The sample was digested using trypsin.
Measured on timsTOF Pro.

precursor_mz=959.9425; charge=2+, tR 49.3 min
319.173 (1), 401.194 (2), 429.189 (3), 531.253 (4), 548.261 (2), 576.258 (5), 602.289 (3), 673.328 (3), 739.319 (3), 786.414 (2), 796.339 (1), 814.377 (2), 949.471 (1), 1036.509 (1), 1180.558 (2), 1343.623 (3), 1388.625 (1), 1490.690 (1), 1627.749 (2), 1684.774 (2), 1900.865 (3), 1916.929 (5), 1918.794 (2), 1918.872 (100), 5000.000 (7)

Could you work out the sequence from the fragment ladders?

The neutral mass calculated from the precursor m/z 959.9425 and charge 2+ is 1917.870 Da.

With water plus a proton (19.018) as the starting point, the y ladder from the C-terminus reads:
y(n) 319.173: +300.155 = residues left unassigned
y(n) 531.253: +212.080 = a mass that would fit D + P
y(n) 602.289: +71.036 = A
y(n) 673.328: +71.039 = A
y(n) 786.414: +113.086 = L/I
y(n) 949.471: +163.057 = Y
y(n) 1036.509: +87.038 = S
y(n) 1180.558: +144.049 = a mass that would fit G + S
y(n) 1343.623: +163.065 = Y
y(n) 1490.690: +147.067 = F
y(n) 1627.749: +137.059 = H
y(n) 1684.774: +57.025 = G
Whole peptide (MH+) minus the last y ion: 234.10 = a mass that would fit A + Y, or F + S, or H + P

With a proton (1.007) as the starting point, the b ladder from the N-terminus reads:
b(n) 429.189: +428.182 = residues left unassigned
b(n) 576.258: +147.069 = F
b(n) 739.319: +163.061 = Y
b(n) 796.339: +57.020 = G
b(n) 1388.625: +592.286 = residues left unassigned

Joining the ladders at b 796.339 and y 1036.509: 87.04 = S

So far the sequence reads [gap 234.10]GHFYGSSYLAA[gap 212.080][gap 300.155], with masses in place of the unread parts. Mass does not tell L from I, so L stands for either.

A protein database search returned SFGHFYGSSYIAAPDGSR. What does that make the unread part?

SF weighs 234.100, for the gap of 234.10.
PD weighs 212.080, for the gap of 212.080.
GSR weighs 300.155, for the gap of 300.155.
Total: 1917.865 Da calculated, 1917.870 Da from the precursor.

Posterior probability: 99%
Ions assigned:
y_3+ +GSR	319.173
y_5+ +PD	531.253
y_6+ +A	602.289
y_7+ +A	673.328
y_8+ +I	786.414
y_9+ +Y	949.471
y_10+ +S	1036.509
y_12+ +GS	1180.558
y_13+ +Y	1343.623
y_14+ +F	1490.690
y_15+ +H	1627.749
y_15++	814.377
y_16+ +G	1684.774
b_4+	429.189
b_5+ +F	576.258
b_6+ +Y	739.319
b_7+ +G	796.339
b_13+	1388.625
a_4+	401.194
a_5+	548.261
precursor+	1918.872